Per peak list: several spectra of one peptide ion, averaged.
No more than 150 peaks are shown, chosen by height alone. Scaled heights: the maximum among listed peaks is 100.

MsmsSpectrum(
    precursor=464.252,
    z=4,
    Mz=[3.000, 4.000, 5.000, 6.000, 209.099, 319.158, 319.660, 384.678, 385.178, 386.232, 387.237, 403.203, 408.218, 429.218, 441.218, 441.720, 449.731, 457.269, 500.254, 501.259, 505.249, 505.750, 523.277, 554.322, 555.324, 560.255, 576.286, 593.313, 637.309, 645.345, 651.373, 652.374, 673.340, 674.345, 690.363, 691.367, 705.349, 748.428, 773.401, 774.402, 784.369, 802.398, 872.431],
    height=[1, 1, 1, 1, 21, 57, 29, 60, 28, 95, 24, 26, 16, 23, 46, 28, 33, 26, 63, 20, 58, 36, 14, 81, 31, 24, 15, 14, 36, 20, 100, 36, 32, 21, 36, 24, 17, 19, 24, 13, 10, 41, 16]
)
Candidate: HAPPPHMLQPPPPAPAAK, high, 99%
Elemental formula: C86H132N24O20S
Cleavages seen: 12 of 17
Residues whose order the peaks leave open: H1-A2, P15-K18
Explained peaks: 209.10 (b2); 319.16 (b6++); 319.66 (b6++ 13C); 384.68 (b7++); 385.18 (b7++ 13C); 386.23 (y4); 387.24 (y4 13C); 403.20 (b4); 408.22 (internal-PAPAA); 429.22 (internal-PPPH); 441.22 (b8++); 441.72 (b8++ 13C); 457.27 (y5); 500.25 (b5); 501.26 (b5 13C); 505.25 (b9++); 505.75 (b9++ 13C); 554.32 (y6); 555.32 (y6 13C); 560.26 (internal-PPPHM); 576.29 (internal-PPHML); 637.31 (b6); 651.37 (y7); 652.37 (y7 13C); 673.34 (internal-PPPHML); 674.35 (internal-PPPHML 13C); 748.43 (y8)

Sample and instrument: The analysed material came from Zea mays. Fragmentation | CID.